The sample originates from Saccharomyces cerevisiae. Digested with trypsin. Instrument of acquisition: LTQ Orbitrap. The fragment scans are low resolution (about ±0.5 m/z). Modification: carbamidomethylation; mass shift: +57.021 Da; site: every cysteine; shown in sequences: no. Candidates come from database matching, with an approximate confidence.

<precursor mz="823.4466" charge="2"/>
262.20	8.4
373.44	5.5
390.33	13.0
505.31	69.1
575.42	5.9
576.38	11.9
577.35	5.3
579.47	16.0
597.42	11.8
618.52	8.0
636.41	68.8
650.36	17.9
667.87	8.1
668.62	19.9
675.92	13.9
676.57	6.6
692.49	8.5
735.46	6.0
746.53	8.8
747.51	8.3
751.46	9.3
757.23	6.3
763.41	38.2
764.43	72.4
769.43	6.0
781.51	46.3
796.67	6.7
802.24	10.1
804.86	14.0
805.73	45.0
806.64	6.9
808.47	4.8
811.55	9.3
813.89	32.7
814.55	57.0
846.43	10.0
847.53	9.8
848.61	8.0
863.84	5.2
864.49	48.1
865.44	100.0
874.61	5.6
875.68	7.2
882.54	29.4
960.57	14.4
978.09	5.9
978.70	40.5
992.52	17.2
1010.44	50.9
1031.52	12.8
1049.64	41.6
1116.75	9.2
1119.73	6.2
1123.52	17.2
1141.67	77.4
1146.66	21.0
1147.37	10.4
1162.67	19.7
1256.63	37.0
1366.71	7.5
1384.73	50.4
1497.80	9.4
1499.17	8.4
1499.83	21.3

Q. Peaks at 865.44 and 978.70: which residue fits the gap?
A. The match is leucine or isoleucine (L/I): gap 113.26, residue mass 113.08.

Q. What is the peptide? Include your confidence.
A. VASILLALTQMDQDK
P(correct): 0.99

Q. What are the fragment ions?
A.
y2 262.20
y3 390.33
y4 505.31
y5 636.41
y6 764.43
y7 865.44
y8 978.70
y9 1049.64
y10 1162.67
b6 597.42
b7 668.62
b8 781.51
b9 882.54
b10 1010.44
b11 1141.67
b12 1256.63
b13 1384.73
b14 1499.83
y8-H2O 960.57
y9-H2O 1031.52
b6-H2O 579.47
b7-H2O 650.36
b13-H2O 1366.71
prec-H2O++ 814.55

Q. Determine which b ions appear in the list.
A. b6, b7, b8, b9, b10, b11, b12, b13 and b14.